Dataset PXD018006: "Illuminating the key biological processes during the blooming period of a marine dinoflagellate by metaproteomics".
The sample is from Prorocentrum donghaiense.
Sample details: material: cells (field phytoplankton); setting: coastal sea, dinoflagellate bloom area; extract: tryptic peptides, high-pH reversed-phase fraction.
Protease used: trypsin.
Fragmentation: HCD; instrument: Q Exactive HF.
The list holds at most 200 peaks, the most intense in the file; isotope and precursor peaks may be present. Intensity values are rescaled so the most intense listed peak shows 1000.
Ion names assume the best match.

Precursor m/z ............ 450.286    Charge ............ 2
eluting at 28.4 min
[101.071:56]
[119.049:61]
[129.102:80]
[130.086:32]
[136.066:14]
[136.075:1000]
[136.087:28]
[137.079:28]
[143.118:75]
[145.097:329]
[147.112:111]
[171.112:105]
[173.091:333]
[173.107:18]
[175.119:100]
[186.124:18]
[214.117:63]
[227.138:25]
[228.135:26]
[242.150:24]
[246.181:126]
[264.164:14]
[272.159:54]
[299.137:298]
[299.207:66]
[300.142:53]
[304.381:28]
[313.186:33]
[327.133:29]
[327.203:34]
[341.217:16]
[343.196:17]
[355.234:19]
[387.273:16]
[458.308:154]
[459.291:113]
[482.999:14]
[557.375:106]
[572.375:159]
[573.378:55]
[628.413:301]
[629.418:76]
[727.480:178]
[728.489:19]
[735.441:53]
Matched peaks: y1 +R = 175.119, y3 +LV = 387.273, y4 +A = 458.308, y5 +V = 557.375, y6 +A = 628.413, y7 +V = 727.480, b2 +TA = 173.091, b3 +V = 272.159, b4 +A = 343.196, a2 = 145.097, int. AVA = 242.150, int. AVAV = 341.217, int. AVAL = 355.234, y6 iso1 = 629.418, y7 iso1 = 728.489
Best match: TAVAVALVR
ID confidence: 99%
Mods: none | Calculated mass: 898.5600 Da | Intensity explained: 38% | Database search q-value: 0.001